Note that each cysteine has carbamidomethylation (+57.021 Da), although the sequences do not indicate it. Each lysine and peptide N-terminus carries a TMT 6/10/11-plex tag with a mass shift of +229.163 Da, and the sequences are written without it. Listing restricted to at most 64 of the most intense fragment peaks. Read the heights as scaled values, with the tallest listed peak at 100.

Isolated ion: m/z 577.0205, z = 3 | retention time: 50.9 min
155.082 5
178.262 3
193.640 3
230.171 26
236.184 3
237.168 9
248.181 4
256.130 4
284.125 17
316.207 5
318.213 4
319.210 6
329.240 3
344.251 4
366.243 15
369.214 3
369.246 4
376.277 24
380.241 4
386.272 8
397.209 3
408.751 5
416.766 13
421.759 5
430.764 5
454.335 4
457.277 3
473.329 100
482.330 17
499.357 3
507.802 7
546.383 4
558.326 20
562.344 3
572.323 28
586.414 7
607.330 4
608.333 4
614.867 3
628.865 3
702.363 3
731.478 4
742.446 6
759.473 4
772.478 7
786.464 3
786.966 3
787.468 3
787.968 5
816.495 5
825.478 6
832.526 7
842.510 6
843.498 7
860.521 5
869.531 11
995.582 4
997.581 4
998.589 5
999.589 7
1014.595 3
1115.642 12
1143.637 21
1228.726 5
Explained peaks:
  376.28 y1
  473.33 y2
  237.17 y2^2
  586.41 y3
  772.48 y5
  869.53 y6
  386.27 b1
  193.64 b1^2
  499.36 b2
  759.47 b4
  380.24 b4^2
  860.52 b5
  430.76 b5^2
  1014.60 b7
  507.80 b7^2
  1143.64 b8
  572.32 b8^2
  628.87 b9^2
  1115.64 y8-18
  558.33 y8-18^2
  482.33 b2-17
  742.45 b4-17
  842.51 b5-18
  843.50 b5-17
  421.76 b5-18^2
  731.48 a4
  832.53 a5
  155.08 internal PG
  256.13 internal TPG
  284.13 internal PGE
  397.21 internal PGEI
  230.17 intact tag
Suggested sequence: RIPYTPGEIPK (confidence 99%)
Calculated mass: 1728.0340 Da | Precursor mass error: +3.3 ppm | Intensity explained: 72% | Bonds covered: 9 of 10 | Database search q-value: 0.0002 | Precursor neutral mass: 1728.040 Da | Order not fixed by the main ion series: P3-Y4

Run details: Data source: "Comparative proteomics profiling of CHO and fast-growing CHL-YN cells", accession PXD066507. Source species: Cricetulus griseus. Sample conditions: tmt channels: CHO-K1-IgG cells, CHL-YN-IgG cells, lung tissue (triplicates); fraction: 12. The protease used was trypsin. Fragmentation by HCD; spectra measured on Orbitrap Fusion Lumos.